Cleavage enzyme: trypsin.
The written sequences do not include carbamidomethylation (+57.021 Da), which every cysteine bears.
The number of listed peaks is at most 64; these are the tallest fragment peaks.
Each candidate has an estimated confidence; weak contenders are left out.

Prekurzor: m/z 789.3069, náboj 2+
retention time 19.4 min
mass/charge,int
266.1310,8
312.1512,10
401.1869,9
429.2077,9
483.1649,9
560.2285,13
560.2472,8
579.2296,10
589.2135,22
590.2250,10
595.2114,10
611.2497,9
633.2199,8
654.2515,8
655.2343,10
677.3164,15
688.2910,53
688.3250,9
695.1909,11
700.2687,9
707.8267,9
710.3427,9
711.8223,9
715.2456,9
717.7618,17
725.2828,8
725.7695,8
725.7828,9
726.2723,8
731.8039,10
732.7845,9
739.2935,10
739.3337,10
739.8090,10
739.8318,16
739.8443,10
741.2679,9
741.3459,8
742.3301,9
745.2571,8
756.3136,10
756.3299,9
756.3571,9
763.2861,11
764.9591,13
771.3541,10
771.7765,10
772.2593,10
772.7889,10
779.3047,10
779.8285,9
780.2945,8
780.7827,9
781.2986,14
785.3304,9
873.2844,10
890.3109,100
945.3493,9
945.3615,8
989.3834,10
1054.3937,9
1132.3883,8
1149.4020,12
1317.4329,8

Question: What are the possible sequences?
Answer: GAHYCVPCY[+79.9663]ENK (0.90)

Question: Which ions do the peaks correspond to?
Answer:
633.2199	y4
890.3109	y6
989.3834	y7
1149.4020	y8
725.2828	y10(2+)
589.2135	b5
688.2910	b6
785.3304	b7
945.3615	b8
1317.4329	b10
873.2844	y6-17
1132.3883	y8-17
780.2945	precursor-18(2+)
780.7827	precursor-17(2+)
560.2285	int. HYCV
725.7828	y10(2+) iso1

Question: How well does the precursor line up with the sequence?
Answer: Calculation gives m/z 789.2993, hence an error of +9.7 ppm.

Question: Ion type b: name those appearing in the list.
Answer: b5, b6, b7, b8 and b10.